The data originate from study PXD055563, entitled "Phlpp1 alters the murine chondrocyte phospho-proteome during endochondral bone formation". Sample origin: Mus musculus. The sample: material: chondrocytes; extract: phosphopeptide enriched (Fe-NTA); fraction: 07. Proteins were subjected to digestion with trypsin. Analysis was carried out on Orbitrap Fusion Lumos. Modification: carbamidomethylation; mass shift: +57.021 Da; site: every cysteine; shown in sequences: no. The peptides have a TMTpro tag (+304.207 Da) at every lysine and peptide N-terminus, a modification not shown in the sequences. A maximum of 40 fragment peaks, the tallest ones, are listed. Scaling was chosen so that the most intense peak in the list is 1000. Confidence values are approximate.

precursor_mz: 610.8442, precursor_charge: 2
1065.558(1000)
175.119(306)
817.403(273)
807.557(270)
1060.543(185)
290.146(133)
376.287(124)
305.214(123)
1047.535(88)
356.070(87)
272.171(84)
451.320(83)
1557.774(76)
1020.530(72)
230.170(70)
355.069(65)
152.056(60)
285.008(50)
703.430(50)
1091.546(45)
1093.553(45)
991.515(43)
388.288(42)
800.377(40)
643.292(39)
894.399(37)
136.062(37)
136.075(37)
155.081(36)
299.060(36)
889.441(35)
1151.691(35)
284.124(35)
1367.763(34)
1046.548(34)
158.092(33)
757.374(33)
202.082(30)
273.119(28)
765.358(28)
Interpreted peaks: y1 +R 175.119 | y2 +D 290.146 | y7 817.403 | b4 703.430 | y1-NH3 158.092 | y2-NH3 273.119 | y7-NH3 800.377 | a1 376.287 | internal PTTVED 643.292 | tag ion 305.214
Sequence: VPTTVEDR
Confidence: 99%
Modified residues: only the fixed ones
Molecular formula: C46[13C]7H90N12[15N]2O18
Precursor error: +0.4 ppm
Share of listed intensity explained: 29%
Backbone bonds with an ion: 4 of 7
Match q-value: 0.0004
From protein: Golgi reassembly-stacking protein 2 (Gorasp2, Q99JX3)
Location: 423-430
Species: Mus musculus
Precursor neutral mass: 1219.674 Da